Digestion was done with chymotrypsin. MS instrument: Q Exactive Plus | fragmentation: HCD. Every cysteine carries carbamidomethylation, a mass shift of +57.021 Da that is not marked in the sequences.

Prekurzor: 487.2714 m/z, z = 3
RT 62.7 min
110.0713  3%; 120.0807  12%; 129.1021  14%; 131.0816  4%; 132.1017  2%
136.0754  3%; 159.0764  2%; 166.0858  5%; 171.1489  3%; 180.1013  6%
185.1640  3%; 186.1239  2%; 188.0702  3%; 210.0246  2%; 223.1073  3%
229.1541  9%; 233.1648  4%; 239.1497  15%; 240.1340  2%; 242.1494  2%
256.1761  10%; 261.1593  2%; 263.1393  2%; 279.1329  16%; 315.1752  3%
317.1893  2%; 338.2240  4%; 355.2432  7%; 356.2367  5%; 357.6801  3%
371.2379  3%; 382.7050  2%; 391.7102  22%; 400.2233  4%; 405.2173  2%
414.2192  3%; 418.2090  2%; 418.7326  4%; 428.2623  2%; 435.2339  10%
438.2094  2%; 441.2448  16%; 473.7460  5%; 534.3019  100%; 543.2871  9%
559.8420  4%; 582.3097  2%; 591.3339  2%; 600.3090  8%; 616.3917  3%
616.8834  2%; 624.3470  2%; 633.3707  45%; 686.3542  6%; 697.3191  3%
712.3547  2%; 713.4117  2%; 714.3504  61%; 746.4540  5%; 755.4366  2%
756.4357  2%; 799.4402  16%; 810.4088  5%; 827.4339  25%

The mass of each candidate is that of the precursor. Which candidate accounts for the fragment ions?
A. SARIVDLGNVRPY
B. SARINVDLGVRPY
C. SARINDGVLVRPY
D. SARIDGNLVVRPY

Answer: D

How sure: 0.99
Peak annotations: 279.1329 (y2); 435.2339 (y3); 534.3019 (y4); 633.3707 (y5); 317.1893 (y5++); 746.4540 (y6); 159.0764 (b2); 315.1752 (b3); 428.2623 (b4); 543.2871 (b5); 600.3090 (b6); 714.3504 (b7); 357.6801 (b7++); 827.4339 (b8); 414.2192 (b8++); 591.3339 (b11++); 418.2090 (y3-NH3); 263.1393 (b5-H2O++); 697.3191 (b7-NH3); 810.4088 (b8-NH3); 405.2173 (b8-H2O++); 131.0816 (a2); 686.3542 (a7); 799.4402 (a8); 256.1761 (internal VR); 355.2432 (internal VVR); 136.0754 (immonium Y)